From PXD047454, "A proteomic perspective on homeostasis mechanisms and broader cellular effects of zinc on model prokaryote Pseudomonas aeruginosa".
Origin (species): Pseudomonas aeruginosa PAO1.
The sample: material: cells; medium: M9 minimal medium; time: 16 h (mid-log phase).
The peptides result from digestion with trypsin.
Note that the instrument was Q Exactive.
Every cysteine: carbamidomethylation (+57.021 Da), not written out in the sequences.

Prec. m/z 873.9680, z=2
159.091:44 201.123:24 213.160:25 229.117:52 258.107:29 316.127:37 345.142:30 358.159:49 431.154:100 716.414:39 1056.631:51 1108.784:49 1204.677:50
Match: IDEWFLVQIEDLVK
Estimated probability: 0.90
Mods: none
Formula: C83H127N17O24
Error: -1.5 ppm
Share of listed intensity explained: 73%
Bonds covered: 4 of 13
Taxon: Pseudomonas aeruginosa
Observed mass: 1745.921 Da
Labelled peaks: 431.15 -> internal-DEW; 229.12 -> b2; 1056.63 -> y9; 358.16 -> b3; 159.09 -> W immonium; 716.41 -> y6; 316.13 -> internal-EW; 213.16 -> internal-LV; 201.12 -> a2